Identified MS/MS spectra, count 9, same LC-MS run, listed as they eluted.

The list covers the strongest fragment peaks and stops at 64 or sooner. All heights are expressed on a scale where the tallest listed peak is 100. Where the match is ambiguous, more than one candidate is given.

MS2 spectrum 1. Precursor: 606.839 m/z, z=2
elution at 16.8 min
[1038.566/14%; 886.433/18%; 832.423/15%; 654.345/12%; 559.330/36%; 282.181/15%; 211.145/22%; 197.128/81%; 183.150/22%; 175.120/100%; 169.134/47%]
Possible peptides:
1) VPLASADEVRR [probable]
Monoisotopic mass: 1211.6622 Da
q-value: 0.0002
Assignments:
175.120 y1
559.330 y4
832.423 y7
197.128 b2
654.345 b7
1038.566 b10
886.433 y8-17
169.134 a2
183.150 internal-PL-28
211.145 internal-PL
282.181 internal-PLA

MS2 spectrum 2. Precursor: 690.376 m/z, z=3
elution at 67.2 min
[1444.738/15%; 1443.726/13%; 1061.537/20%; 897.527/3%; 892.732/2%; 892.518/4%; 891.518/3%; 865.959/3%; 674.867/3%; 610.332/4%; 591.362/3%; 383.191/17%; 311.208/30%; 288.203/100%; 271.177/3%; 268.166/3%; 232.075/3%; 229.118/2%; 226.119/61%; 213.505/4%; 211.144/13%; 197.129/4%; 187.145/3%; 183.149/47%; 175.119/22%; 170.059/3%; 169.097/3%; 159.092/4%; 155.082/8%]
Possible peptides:
1) AGPLPLGDPAPADGRLPADLR [probable]
Monoisotopic mass: 2068.1065 Da
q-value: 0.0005
Assignments:
175.119 y1
288.203 y2
897.527 y8
674.867 y13^2
865.959 y17^2
226.119 b3
271.177 y2-17
155.082 internal-GP
169.097 internal-PA
183.149 internal-PL-28
211.144 internal-PL
229.118 internal-DL
268.166 internal-GPL
383.191 internal-PLGD
610.332 internal-PADGRL

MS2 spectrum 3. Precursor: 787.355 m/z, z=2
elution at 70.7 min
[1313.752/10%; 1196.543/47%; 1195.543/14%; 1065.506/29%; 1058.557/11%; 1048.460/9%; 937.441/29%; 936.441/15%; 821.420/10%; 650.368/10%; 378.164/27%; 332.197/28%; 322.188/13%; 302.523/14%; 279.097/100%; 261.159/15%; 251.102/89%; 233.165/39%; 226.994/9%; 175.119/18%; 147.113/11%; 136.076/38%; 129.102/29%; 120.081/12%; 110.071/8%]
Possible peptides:
1) DYVMQDGDVVEFR picked at isotope +1 [probable]
Monoisotopic mass: 1571.6926 Da
Assignments:
175.119 y1
322.188 y2
821.420 y7
936.441 y8
1195.543 y10
279.097 b2
378.164 b3
251.102 a2
120.081 immonium F
136.076 immonium Y
937.441 y8+i
1196.543 y10+i

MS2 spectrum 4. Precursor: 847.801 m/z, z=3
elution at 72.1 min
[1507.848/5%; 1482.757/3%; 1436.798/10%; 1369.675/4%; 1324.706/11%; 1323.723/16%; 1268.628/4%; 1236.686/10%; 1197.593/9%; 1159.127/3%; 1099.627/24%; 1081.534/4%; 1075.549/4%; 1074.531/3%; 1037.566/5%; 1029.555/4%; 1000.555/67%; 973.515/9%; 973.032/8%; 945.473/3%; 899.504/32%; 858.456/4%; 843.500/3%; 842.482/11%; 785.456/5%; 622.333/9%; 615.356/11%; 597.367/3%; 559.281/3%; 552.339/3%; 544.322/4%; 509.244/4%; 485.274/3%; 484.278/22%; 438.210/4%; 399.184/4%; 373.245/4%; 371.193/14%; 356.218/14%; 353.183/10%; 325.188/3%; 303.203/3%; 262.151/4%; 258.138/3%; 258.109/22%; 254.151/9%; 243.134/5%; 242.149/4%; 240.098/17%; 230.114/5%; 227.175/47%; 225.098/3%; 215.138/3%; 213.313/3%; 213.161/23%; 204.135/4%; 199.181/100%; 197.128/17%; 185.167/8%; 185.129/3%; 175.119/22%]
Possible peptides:
1) LIEQLSGGVHALSHVTGGGIAANLAR [confident]
Monoisotopic mass: 2540.3823 Da
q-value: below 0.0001
Assignments:
175.119 y1
544.322 y5
615.356 y6
785.456 y8
842.482 y9
899.504 y10
1000.555 y11
1099.627 y12
1236.686 y13
1323.723 y14
1436.798 y15
1507.848 y16
973.032 y21^2
1029.555 y22^2
227.175 b2
356.218 b3
484.278 b4
597.367 b5
199.181 a2
185.129 internal-AL
215.138 internal-IE-28
225.098 internal-SH
230.114 internal-EQ-28
240.098 internal-EQ-18
242.149 internal-QL
243.134 internal-IE
258.109 internal-EQ
353.183 internal-IEQ-18
371.193 internal-IEQ

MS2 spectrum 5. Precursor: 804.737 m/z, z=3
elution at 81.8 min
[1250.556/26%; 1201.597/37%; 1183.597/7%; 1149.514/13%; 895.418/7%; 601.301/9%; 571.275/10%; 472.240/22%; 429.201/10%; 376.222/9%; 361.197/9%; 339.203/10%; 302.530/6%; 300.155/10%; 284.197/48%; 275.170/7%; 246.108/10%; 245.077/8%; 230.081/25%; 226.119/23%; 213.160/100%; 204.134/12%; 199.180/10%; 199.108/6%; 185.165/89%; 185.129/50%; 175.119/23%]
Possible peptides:
1) VLALDEPSSALDPETEDRLWR [probable]
Monoisotopic mass: 2411.1969 Da
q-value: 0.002
From protein: Thiol reductant ABC exporter subunit CydD (cydD, A0AAD3ZZ18)
Assignments:
175.119 y1
361.197 y2
1201.597 y9
601.301 y9^2
213.160 b2
284.197 b3
1183.597 y9-18
185.165 a2
185.129 internal-LA
245.077 internal-DE
246.108 internal-SSA
300.155 internal-ALD
429.201 internal-ALDE
571.275 internal-PSSALD

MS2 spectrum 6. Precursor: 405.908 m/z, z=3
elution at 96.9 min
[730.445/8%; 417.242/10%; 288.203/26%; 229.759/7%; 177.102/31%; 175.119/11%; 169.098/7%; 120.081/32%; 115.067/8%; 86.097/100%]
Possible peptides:
1) GFLPASLIELR [probable]
Monoisotopic mass: 1214.7023 Da
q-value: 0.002
Assignments:
175.119 y1
288.203 y2
417.242 y3
730.445 y6
177.102 a2
169.098 internal-PA
86.097 immonium L/I
120.081 immonium F

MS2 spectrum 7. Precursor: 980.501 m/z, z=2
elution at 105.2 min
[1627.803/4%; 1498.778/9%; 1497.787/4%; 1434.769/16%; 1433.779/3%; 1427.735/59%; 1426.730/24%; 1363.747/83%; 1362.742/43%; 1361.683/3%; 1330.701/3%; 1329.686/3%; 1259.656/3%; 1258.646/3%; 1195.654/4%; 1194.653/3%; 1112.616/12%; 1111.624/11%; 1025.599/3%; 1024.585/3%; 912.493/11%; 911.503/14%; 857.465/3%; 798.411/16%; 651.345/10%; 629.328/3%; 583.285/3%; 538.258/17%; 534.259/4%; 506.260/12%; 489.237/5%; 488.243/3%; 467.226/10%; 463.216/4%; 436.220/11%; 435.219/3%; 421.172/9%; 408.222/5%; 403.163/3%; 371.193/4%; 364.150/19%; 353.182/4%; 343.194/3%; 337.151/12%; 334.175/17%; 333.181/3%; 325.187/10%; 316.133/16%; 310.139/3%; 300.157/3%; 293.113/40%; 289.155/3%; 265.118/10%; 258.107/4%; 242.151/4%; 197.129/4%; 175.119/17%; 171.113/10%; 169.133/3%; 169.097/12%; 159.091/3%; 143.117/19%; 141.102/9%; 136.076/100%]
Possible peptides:
1) GIYEAPAM(+15.99)SLLFIAYER [confident]
Monoisotopic mass: 1958.9812 Da
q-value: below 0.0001
From protein: Argininosuccinate synthase (argG, A0ACD4B6H0)
Assignments:
175.119 y1
467.226 y3
538.258 y4
651.345 y5
798.411 y6
911.503 y7
1024.585 y8
1111.624 y9
1258.646 y10
1329.686 y11
1426.730 y12
1497.787 y13
171.113 b2
334.175 b3
463.216 b4
534.259 b5
1194.653 y10-64
1362.742 y12-64
1433.779 y13-64
143.117 a2
506.260 a5
316.133 internal-PAM(+15.99)
364.150 internal-YEA
403.163 internal-PAM(+15.99)S
629.328 internal-PAM(+15.99)SLL
136.076 immonium Y
1195.654 y10-64+i
1259.656 y10+i
1330.701 y11+i

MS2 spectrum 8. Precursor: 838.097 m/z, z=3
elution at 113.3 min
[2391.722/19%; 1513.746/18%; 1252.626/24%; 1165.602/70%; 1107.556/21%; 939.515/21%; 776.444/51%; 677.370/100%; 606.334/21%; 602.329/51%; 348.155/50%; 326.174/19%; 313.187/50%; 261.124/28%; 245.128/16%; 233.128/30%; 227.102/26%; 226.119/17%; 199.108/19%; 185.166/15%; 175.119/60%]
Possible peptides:
1) LAQIVDGFGVPYSPEYVAAFVNR [probable]
Monoisotopic mass: 2511.2798 Da
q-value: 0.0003
Assignments:
175.119 y1
606.334 y5
677.370 y6
776.444 y7
939.515 y8
1165.602 y10
1252.626 y11
313.187 b3
199.108 internal-PE-28
227.102 internal-PE
233.128 internal-PY-28
261.124 internal-PY
348.155 internal-PYS

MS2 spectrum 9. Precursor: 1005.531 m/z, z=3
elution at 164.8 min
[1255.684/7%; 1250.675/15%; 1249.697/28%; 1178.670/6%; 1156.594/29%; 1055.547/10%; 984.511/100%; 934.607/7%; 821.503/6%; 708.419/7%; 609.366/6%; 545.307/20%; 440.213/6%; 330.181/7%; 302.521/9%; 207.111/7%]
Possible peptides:
1) VPGDILIILDEAYAEFVTAPGAVDGLAER [probable]
Monoisotopic mass: 3013.5648 Da
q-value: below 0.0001
Assignments:
545.307 y5
984.511 y10
1055.547 y11
1156.594 y12
1255.684 y13
708.419 b7
821.503 b8
934.607 b9
1178.670 b11
1249.697 b12
440.213 internal-PGAVD

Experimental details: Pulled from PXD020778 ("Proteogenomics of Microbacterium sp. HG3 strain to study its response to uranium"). The sample was prepared from Microbacterium sp. Sample conditions: strain: HG3. Cleavage enzyme: trypsin. Spectra from Q Exactive HF.